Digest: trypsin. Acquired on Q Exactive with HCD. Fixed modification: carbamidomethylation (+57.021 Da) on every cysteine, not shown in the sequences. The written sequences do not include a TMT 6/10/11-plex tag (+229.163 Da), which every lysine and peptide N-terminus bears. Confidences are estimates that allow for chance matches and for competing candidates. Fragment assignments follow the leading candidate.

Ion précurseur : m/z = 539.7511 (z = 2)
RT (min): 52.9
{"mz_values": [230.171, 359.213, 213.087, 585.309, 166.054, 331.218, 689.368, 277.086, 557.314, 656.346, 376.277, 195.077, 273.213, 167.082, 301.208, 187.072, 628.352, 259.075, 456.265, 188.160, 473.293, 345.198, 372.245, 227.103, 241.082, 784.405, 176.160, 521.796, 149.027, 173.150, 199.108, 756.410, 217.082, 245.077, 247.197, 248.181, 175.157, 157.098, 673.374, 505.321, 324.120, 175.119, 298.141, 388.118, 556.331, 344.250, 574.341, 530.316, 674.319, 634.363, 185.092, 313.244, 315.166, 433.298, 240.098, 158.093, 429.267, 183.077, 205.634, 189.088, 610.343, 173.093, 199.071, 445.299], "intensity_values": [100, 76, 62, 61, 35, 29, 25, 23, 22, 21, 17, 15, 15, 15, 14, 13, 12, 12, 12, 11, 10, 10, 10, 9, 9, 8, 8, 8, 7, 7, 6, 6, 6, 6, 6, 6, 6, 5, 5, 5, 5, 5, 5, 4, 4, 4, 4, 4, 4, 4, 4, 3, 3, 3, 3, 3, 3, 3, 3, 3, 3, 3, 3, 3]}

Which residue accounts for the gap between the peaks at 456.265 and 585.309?
The spacing comes out at 129.044. That corresponds to glutamate (E), residue mass 129.043.

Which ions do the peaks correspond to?
166.05 [y1], 230.17 [intact tag], 277.09 [y2-H2O], 298.14 [int(PEA)], 331.22 [a1], 359.21 [b1], 456.27 [b2], 557.31 [a3], 585.31 [b3], 628.35 [a4], 656.35 [b4], 756.41 [a5], 784.41 [b5]

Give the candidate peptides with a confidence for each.
  EPEAQEM[Oxidation] - 98%

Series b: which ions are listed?
b1, b2, b3, b4 and b5.